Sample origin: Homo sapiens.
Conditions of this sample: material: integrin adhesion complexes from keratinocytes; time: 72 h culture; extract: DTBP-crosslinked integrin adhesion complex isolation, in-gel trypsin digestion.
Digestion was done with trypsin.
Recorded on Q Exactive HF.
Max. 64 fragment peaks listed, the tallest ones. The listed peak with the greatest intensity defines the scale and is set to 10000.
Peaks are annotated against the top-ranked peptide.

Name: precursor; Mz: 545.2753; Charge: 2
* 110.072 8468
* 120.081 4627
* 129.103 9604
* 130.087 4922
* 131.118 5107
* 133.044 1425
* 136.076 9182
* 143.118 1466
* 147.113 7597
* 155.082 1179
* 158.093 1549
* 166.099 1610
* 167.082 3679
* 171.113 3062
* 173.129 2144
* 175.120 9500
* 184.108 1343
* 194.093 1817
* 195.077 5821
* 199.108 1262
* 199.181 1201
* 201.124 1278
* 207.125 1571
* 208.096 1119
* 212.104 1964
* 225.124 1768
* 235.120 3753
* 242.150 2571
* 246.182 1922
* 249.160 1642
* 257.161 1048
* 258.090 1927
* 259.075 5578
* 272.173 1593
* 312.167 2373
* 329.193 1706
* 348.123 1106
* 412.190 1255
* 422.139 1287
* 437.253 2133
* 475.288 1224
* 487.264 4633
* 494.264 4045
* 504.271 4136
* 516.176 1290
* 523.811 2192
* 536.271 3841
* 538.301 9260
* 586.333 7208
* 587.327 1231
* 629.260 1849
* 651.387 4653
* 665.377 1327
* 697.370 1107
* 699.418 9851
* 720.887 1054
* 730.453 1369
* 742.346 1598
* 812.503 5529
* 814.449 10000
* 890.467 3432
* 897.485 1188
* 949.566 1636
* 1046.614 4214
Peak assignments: 136.076 [Imm-Y], 158.093 [y1-NH3+], 175.120 [y1+], 212.104 [b2-CH4SO+], 257.161 [y2-NH3+], 258.090 [b2-H2O+], 259.075 [b2-NH3+], 422.139 [b3-NH3+], 437.253 [y3+], 536.271 [prec-H2O++], 538.301 [y4+], 651.387 [y5+], 814.449 [y6+], 897.485 [y7-CH4SO+]
Best candidate: QM[Oxidation]YITYVR
Confidence in the match: confident, 99%
PTMs: oxidation on M2
Calculated mass: 1088.5325 Da
Precursor error: +3.3 ppm
Matched intensity: 30%
Backbone bonds with an ion: 5 of 7
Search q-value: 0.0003
Taxon: Homo sapiens
Observed mass: 1088.536 Da
Order taken from the database: Q1-M2, Y6-V7